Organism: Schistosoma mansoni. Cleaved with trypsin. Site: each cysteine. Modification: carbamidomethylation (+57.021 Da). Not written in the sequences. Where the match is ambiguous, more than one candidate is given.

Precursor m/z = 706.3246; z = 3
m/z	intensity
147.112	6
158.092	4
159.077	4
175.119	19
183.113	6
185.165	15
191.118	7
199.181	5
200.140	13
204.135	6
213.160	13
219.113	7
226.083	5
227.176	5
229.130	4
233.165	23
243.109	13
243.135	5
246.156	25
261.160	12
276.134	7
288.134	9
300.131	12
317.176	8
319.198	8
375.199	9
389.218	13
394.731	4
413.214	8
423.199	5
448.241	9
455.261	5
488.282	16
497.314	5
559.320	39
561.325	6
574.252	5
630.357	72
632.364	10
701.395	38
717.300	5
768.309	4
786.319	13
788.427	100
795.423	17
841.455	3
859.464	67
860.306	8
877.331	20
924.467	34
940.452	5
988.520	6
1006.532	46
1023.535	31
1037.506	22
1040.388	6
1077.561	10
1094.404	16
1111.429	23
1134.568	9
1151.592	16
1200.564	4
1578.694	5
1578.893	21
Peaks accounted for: 158.092 = y1-17, 159.077 = int. AS, 175.119 = y1, 191.118 = int. AF-28, 219.113 = int. AF, 226.083 = b2-17, 229.130 = y2-17, 243.109 = b2, 243.135 = int. LE, 246.156 = y2, 300.131 = b3, 375.199 = y3, 413.214 = b4, 488.282 = y4, 559.320 = y5, 630.357 = y6, 701.395 = y7, 717.300 = b7, 788.427 = y8, 841.455 = y9-18, 859.464 = y9, 860.306 = b8-17, 877.331 = b8, 988.520 = y10-18, 1006.532 = y10, 1040.388 = b9, 1077.561 = y11, 1094.404 = b10-17, 1111.429 = b10
Plausible peptides:
* NQGICGSCYAFASAAALEAR: 99%
Explained intensity: 61%; Cleavages seen: 16 of 19; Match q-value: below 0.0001; Taxon: Schistosoma mansoni; Precursor neutral mass: 2115.952 Da